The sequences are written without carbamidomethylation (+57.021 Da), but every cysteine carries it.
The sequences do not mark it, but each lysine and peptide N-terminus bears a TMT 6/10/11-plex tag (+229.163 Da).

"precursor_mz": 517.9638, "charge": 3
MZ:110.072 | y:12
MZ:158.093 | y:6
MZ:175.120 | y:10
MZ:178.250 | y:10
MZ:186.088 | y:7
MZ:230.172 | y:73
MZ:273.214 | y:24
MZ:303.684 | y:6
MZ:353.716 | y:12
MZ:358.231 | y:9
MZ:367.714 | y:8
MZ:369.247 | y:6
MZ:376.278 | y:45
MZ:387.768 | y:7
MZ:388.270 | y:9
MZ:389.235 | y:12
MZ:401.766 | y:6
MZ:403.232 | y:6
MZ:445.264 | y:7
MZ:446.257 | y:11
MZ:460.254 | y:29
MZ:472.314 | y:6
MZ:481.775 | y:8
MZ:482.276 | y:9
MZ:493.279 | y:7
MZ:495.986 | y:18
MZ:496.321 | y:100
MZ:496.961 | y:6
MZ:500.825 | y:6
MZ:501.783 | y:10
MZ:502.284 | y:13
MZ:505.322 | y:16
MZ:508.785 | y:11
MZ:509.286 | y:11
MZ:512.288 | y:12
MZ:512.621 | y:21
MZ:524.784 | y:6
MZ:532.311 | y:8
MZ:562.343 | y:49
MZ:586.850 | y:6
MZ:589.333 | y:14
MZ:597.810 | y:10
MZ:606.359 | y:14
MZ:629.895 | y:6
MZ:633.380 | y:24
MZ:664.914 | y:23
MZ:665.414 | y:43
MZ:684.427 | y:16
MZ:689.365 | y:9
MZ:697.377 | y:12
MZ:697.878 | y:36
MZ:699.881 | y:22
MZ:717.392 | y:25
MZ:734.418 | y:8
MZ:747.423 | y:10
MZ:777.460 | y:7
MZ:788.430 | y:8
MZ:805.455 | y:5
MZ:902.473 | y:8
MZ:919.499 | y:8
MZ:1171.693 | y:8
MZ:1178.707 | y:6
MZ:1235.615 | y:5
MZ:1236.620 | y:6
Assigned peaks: y1 376.278, y2 505.322, y3 562.343, y4 633.380, y5 747.423, b3 606.359, b3^2 303.684, b4 734.418, b4^2 367.714, b5 805.455, b5^2 403.232, b6 919.499, b6^2 460.254, b2-NH3 532.311, b3-NH3 589.333, b4-NH3 717.392, b5-NH3 788.430, b6-NH3 902.473, a5 777.460, p-NH3^3 512.288, tag ion 230.172, p-NH3^3+i 512.621
First choice: RYGQANAGEK (99%)
Intensity explained: 42%
Bonds covered: 7 of 9
Taxon: Desulfitobacterium hafniense
Residues the ladder does not order: R1-G3

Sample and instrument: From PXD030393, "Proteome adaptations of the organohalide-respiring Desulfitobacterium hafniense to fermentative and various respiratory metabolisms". Biological source: Desulfitobacterium hafniense DCB-2. Recorded for this sample: strain: DCB-2; material: cells; extract: OFF-Gel peptide fraction; fraction: 12. Proteolysis was carried out with trypsin. Spectra from Orbitrap Fusion Lumos, fragmentation method HCD.